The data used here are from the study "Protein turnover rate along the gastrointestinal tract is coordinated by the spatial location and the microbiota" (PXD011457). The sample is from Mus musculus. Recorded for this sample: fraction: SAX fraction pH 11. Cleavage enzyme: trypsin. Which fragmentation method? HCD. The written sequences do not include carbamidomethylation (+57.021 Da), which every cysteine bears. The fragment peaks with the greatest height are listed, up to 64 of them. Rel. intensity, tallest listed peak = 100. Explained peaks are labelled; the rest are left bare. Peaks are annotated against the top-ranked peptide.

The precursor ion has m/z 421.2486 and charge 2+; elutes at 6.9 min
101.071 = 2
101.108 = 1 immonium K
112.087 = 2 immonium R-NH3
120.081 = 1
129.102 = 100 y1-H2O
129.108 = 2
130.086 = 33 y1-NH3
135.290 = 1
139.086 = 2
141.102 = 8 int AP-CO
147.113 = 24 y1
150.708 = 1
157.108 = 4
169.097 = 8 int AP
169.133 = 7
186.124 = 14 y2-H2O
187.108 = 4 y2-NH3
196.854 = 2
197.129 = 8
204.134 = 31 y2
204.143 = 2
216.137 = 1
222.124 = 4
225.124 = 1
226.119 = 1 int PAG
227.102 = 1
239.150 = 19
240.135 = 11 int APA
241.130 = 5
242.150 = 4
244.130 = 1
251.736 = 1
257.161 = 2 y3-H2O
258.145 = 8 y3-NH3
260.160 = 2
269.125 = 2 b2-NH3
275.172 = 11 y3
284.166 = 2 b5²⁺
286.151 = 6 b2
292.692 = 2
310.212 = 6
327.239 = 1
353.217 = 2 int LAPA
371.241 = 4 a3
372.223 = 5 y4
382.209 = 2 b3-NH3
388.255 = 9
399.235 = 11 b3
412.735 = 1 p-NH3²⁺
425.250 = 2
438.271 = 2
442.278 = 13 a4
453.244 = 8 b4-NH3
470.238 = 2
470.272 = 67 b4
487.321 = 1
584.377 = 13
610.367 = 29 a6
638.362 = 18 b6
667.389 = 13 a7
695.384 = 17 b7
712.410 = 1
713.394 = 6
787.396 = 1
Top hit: RELAPAGK
Estimated confidence: 99%
Other candidates: n/a
Mods: none
Error: +1.1 ppm
Cleavages seen: 6 of 7
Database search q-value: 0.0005
Taxon: Mus musculus
Observed mass: 840.483 Da
Stretches of unproven order: R1-E2